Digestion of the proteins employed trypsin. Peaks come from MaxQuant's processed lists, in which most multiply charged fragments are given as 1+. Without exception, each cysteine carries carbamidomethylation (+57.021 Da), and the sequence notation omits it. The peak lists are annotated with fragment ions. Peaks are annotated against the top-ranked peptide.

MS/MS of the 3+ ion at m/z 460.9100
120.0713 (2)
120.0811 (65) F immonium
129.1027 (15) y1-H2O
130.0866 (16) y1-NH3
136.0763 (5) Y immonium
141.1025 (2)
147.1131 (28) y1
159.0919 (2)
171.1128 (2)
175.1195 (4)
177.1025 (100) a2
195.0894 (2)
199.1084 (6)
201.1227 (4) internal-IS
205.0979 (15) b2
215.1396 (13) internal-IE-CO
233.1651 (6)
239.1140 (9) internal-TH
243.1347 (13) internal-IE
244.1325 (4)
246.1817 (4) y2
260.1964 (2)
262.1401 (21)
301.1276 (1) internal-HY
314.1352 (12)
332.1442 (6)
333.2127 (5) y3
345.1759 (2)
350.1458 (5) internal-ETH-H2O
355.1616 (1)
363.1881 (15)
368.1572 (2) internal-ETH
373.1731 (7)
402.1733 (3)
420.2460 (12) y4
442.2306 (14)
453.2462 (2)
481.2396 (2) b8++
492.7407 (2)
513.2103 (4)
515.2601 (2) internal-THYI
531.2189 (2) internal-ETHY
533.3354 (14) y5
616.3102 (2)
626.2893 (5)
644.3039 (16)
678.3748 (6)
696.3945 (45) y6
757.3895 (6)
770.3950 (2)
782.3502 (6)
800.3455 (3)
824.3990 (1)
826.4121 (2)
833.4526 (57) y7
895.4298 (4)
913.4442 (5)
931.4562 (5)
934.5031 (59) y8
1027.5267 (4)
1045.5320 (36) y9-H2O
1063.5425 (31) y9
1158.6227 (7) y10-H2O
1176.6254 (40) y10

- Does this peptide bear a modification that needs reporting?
  The answer is no.

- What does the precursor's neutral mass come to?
  1379.708 Da, from (m/z − 1.00728) × 3.

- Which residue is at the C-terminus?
  K, that is, lysine.

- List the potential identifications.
  GFIETHYISSVK, probability 99%

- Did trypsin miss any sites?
  The peptide contains none.

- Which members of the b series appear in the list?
  b2 and b8.

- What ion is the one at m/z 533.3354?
  The m/z 533.3354 peak is y5, meaning the last 5 residues (ISSVK), charge 1+.